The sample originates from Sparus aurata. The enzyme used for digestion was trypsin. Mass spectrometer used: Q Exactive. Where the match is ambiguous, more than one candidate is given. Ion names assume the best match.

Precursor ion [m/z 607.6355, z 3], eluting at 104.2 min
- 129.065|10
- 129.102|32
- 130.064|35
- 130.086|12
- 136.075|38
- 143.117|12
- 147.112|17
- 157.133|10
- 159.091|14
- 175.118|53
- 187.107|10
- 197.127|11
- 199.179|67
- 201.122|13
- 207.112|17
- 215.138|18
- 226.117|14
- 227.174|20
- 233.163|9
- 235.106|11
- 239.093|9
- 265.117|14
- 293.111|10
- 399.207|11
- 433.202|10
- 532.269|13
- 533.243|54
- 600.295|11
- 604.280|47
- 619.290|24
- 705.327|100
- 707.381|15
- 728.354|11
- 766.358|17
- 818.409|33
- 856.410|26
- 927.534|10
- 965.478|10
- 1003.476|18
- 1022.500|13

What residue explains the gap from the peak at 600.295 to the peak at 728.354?
The distance between the peaks is 128.059, which fits the residue mass of glutamine (Q), 128.059.

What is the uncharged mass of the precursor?
The value is 1819.885 Da, the product of (m/z − 1.00728) and 3.

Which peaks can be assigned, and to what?
y1 = 175.118, y4 = 533.243, y5 = 604.280, y6 = 705.327, y7 = 818.409, y8 = 965.478, y9 = 1022.500, b5 = 600.295, b6 = 728.354, b8 = 856.410, b9 = 1003.476, b2-17 = 226.117, b4-18^2 = 235.106, int AG = 129.065, int IT-18 = 197.127, int IT = 215.138, W immonium = 159.091

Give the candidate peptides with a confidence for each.
NKDELQAGFITAGWDR
Match confidence: high

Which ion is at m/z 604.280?
m/z 604.280 corresponds to y5, i.e. the last 5 residues (AGWDR), charge 1+.

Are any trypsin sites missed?
The missed-cleavage count is 1, with no cut after K2.